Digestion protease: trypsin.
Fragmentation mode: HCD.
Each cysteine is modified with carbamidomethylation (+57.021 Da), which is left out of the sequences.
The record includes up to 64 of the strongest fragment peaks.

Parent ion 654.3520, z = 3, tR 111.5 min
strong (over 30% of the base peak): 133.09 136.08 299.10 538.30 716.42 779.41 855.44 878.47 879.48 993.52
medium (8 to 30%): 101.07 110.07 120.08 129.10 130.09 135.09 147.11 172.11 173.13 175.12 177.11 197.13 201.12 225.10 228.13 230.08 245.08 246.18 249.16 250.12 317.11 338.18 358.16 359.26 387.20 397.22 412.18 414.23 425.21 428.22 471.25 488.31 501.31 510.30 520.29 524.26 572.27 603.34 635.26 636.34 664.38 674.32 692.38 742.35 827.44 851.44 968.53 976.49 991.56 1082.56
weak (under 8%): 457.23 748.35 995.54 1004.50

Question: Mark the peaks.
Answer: 147.11 y1, 246.18 y2, 359.26 y3, 488.31 y4, 603.34 y5, 716.42 y6, 879.48 y7, 993.52 y8, 201.12 b2, 425.21 b4, 538.30 b5, 692.38 b7, 855.44 b8, 428.22 b8++, 968.53 b9, 1082.56 b10, 129.10 y1-H2O, 130.09 y1-NH3, 976.49 y8-NH3, 520.29 b5-H2O, 173.13 a2, 397.22 a4, 510.30 a5, 664.38 a7, 827.44 a8, 225.10 internal-SH, 228.13 internal-IN, 245.08 internal-DE, 338.18 internal-SHI, 358.16 internal-LDE, 457.23 internal-DELV, 471.25 internal-LDEL, 110.07 H immonium, 136.08 Y immonium

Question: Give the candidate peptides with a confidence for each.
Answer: TVSHIPGYINYLDELVK
Match confidence: confident, 99%

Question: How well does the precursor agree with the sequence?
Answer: A theoretical m/z of 654.3508 puts the error at +1.8 ppm.

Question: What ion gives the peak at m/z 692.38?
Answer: The ion b7 gives the peak at m/z 692.38; it corresponds to the first 7 residues (TVSHIPG), charge 1+.

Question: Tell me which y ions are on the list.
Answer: y1, y2, y3, y4, y5, y6, y7 and y8.

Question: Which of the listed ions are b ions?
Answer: b2, b4, b5, b7, b8, b9 and b10.